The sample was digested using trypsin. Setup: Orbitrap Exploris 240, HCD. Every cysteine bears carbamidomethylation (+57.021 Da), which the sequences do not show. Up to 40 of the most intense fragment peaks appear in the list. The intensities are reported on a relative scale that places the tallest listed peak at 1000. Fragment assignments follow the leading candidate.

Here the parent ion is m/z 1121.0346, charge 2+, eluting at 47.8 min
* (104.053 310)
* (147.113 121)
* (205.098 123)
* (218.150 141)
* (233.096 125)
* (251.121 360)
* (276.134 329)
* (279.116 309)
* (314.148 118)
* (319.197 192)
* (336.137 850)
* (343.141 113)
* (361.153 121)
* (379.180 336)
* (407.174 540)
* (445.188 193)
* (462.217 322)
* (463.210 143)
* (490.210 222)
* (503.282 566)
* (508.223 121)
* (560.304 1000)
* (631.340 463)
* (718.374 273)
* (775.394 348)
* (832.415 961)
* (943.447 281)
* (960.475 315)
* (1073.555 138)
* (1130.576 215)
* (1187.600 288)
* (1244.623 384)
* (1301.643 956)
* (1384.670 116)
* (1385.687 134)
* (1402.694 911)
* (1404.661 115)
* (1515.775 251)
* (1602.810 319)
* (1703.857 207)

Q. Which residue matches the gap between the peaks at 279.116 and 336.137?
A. The gap equals 57.021 and corresponds to glycine (G), which has a residue mass of 57.021.

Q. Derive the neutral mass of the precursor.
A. M = (m/z − 1.00728) × 2 = 2240.055 Da.

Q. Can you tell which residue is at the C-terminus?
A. That is lysine (K).

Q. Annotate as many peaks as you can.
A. y1 = 147.11, y2 = 218.15, y3 = 319.20, y5 = 503.28, y6 = 560.30, y7 = 631.34, y8 = 718.37, y9 = 775.39, y10 = 832.42, y11 = 960.48, y12 = 1073.56, y13 = 1130.58, y14 = 1187.60, y15 = 1244.62, y16 = 1301.64, y17 = 1402.69, y18 = 1515.78, y19 = 1602.81, y20 = 1703.86, b2 = 279.12, b3 = 336.14, b4 = 407.17, y11-NH3 = 943.45, y17-H2O = 1384.67, a2 = 251.12, a4 = 379.18, int(FG) = 205.10, int(MT) = 233.10, int(FGA) = 276.13, int(GAMT) = 361.15, Imm-M = 104.05

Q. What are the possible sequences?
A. MFGAMTSLTGGGGLQGGSAGPSTAK
Reliability: confident

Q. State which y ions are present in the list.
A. y1, y2, y3, y5, y6, y7, y8, y9, y10, y11, y12, y13, y14, y15, y16, y17, y18, y19 and y20.

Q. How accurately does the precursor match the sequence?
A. The mass error is -0.8 ppm, as the calculated m/z is 1121.0356.

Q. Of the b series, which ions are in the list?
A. b2, b3 and b4.

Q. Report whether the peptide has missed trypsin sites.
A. No missed cleavages.